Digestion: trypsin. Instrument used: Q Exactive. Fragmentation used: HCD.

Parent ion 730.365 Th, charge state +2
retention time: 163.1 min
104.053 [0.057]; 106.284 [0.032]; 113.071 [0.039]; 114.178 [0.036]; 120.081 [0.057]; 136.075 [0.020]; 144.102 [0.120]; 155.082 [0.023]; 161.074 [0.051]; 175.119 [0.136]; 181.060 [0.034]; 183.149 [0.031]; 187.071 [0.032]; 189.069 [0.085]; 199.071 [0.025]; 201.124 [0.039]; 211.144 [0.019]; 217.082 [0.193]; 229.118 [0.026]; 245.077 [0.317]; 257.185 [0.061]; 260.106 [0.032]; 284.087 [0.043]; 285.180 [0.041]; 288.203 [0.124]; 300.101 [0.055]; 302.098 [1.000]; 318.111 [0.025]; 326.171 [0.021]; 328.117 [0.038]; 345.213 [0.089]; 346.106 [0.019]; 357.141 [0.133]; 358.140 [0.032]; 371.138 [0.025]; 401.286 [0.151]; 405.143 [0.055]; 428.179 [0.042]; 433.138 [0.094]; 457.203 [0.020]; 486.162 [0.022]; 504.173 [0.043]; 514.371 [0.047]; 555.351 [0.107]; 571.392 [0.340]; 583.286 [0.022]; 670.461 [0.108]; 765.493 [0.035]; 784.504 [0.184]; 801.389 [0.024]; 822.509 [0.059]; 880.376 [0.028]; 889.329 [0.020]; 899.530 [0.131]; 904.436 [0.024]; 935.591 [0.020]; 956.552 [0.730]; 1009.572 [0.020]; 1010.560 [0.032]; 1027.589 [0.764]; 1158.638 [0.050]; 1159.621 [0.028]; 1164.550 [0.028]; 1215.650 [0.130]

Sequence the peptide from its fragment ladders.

Precursor m/z = 730.365, charge = 2+, neutral mass = 1458.715 Da.

Series: y; read from: C-terminus; start: water plus a proton (19.018):
y1 175.119: +156.101 = R
y2 288.203: +113.084 = L/I
y3 401.286: +113.083 = L/I
y4 514.371: +113.085 = L/I
y5 571.392: +57.021 = G
y6 670.461: +99.069 = V
y7 784.504: +114.043 = N
y8 899.530: +115.026 = D
y9 956.552: +57.022 = G
y10 1027.589: +71.037 = A
y11 1158.638: +131.049 = M
y12 1215.650: +57.012 = G
What is left from the last y ion to MH+: 244.07 = perhaps D + E, or M(+15.99) + P (order unknown)

The b ions, taken from the N-terminus, build up from a proton (1.007):
b2 245.077: +244.070 = perhaps D + E, or M(+15.99) + P (order unknown)
b3 302.098: +57.021 = G
b4 433.138: +131.040 = M
b5 504.173: +71.035 = A
b? 889.329: +385.156 = a gap that this step does not resolve

Reading, N- to C-terminus: [244.070 Da]GMAGDNVGLLLR (unresolved stretches are given as masses). L stands for leucine or isoleucine, which have the same mass.

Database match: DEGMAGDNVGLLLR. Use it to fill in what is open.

The gap of 244.070 is DE, calculated 244.070.
Its calculated mass is 1458.714 Da, and the precursor gives 1458.715.

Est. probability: 99%
Ion assignments:
104.05	Imm-M
161.07	int GM-28
175.12	y1
187.07	int EG
189.07	int GM
217.08	a2
245.08	b2
260.11	int GMA
284.09	b3-18
288.20	y2
300.10	int EGM-18
302.10	b3
318.11	int EGM
358.14	int AGDN
401.29	y3
405.14	a4
433.14	b4
486.16	b5-18
504.17	b5
514.37	y4
571.39	y5
670.46	y6
784.50	y7
889.33	b9
899.53	y8
956.55	y9
1009.57	y10-18
1010.56	y10-17
1027.59	y10
1158.64	y11
1215.65	y12